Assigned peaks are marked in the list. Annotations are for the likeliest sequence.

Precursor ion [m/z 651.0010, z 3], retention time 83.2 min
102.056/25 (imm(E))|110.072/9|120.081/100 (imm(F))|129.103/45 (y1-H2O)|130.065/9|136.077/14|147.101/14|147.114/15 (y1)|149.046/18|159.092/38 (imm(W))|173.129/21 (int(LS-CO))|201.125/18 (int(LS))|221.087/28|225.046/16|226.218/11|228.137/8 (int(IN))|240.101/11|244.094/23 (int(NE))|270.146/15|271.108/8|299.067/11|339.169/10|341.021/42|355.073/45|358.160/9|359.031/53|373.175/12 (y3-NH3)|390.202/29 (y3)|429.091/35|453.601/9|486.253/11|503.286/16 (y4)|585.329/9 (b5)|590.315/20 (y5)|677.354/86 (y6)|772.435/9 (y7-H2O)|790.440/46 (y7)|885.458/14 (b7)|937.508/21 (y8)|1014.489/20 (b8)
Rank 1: VKEDLWNEFLSSINEK
Probability correct: 0.99
Precursor mass error: +3.9 ppm
Protein: 3-methyl-2-oxobutanoate hydroxymethyltransferase (ECM31, P38122)
Position in protein: 297-312
Taxon: Saccharomyces cerevisiae

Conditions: organism=Saccharomyces cerevisiae. Digestion was done with trypsin. The data were collected using HCD fragmentation.